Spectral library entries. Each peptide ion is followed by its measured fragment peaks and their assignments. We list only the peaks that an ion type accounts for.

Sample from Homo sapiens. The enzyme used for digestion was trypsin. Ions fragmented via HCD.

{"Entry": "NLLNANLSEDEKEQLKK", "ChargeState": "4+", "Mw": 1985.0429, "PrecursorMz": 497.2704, "peaks": [[129.102, 22, "y1-H2O"], [147.113, 14, "y1"], [158.093, 3, "int NA-CO"], [183.114, 12, "int LS-H2O"], [186.088, 4, "int NA"], [200.140, 80, "a2"], [201.124, 4, "int LS"], [211.109, 5, "b2-NH3"], [228.135, 45, "b2"], [341.218, 14, "b3"], [438.237, 13, "b4-NH3"], [451.771, 7, "y7 2+"], [455.262, 6, "b4"], [509.281, 19, "y8 2+"], [526.300, 19, "b5"], [564.800, 12, "y9-H2O 2+"], [573.806, 32, "y9 2+"], [586.983, 13, "y15 3+"], [617.323, 100, "y10 2+"], [622.325, 5, "b6-H2O"], [623.316, 15, "b6-NH3"], [640.343, 21, "b6"], [673.868, 28, "y11 2+"], [730.886, 13, "y12 2+"], [731.385, 13, "y12 2+ iso1"], [753.422, 5, "b7"], [766.411, 25, "y13 2+"], [814.910, 7, "y14-NH3 2+"], [823.430, 13, "y14 2+"], [823.928, 18, "y14 2+ iso1"]]}
Match confidence: 99%